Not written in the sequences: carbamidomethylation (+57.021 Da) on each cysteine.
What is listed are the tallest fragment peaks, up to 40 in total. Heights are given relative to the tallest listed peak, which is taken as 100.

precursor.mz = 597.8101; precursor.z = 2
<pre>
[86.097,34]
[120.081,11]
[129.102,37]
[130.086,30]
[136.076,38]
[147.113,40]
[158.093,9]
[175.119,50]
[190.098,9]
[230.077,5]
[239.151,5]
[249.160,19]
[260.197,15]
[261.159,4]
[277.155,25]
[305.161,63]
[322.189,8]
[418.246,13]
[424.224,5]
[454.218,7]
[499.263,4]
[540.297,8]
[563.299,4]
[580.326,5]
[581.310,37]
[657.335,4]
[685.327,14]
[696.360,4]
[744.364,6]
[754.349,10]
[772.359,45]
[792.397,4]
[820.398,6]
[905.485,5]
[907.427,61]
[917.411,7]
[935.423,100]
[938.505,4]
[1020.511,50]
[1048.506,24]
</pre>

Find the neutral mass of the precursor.
Taking the proton mass 1.00728 off the m/z and then multiplying by 2 gives 1193.606 Da.

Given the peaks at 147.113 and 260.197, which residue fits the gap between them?
Delta = 113.084; match: leucine or isoleucine (L/I) (residue mass 113.084).

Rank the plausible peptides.
- KNEREN[Deamidated]YLK | 0.85
- KN[Deamidated]ERENYLK | 0.10

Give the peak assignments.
[(147.113, "y1"), (260.197, "y2"), (657.335, "b5"), (772.359, "b6"), (935.423, "b7"), (1048.506, "b8"), (129.102, "y1-H2O"), (130.086, "y1-NH3"), (754.349, "b6-H2O"), (917.411, "b7-H2O"), (744.364, "a6"), (907.427, "a7"), (1020.511, "a8"), (249.160, "int(YL-CO)"), (277.155, "int(YL)"), (86.097, "immonium L/I"), (136.076, "immonium Y")]

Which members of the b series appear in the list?
b5, b6, b7 and b8.

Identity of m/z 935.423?
Ion b7 is the peak at m/z 935.423: the first 7 residues (KNERENY), charge 1+.

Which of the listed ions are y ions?
y1 and y2.